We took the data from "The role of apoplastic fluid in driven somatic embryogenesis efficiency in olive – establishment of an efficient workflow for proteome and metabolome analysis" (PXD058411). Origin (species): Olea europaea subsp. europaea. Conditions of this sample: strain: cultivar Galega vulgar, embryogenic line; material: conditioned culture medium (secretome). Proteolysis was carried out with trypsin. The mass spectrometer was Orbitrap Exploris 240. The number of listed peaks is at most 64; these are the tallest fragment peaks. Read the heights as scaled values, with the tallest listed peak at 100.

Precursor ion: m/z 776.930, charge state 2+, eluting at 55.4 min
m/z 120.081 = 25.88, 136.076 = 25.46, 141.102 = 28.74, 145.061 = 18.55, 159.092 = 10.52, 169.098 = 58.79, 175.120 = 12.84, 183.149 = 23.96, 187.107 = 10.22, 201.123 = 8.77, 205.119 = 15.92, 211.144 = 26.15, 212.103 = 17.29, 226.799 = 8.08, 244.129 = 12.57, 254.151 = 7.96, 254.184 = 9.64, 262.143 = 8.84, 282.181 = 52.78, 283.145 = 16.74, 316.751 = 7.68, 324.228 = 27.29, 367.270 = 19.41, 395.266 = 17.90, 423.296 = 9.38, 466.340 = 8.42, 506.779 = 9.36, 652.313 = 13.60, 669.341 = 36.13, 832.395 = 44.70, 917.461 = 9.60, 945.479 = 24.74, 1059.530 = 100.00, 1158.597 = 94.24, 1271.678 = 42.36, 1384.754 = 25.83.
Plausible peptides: {"APLLVNIYPYFSR": 0.99}
Mods: none
Calculated mass: 1551.8449 Da
Bonds covered: 8 of 12
Order taken from the database: A1-P2, P9-S12
Peak assignments: 120.081 [imm F]; 136.076 [imm Y]; 141.102 [a2]; 169.098 [b2]; 175.120 [y1]; 183.149 [PL-CO internal]; 211.144 [PL internal]; 254.184 [a3]; 282.181 [b3]; 324.228 [PLL internal]; 367.270 [a4]; 395.266 [b4]; 423.296 [PLLV internal]; 652.313 [y5-NH3]; 669.341 [y5]; 832.395 [y6]; 945.479 [y7]; 1059.530 [y8]; 1158.597 [y9]; 1271.678 [y10]; 1384.754 [y11]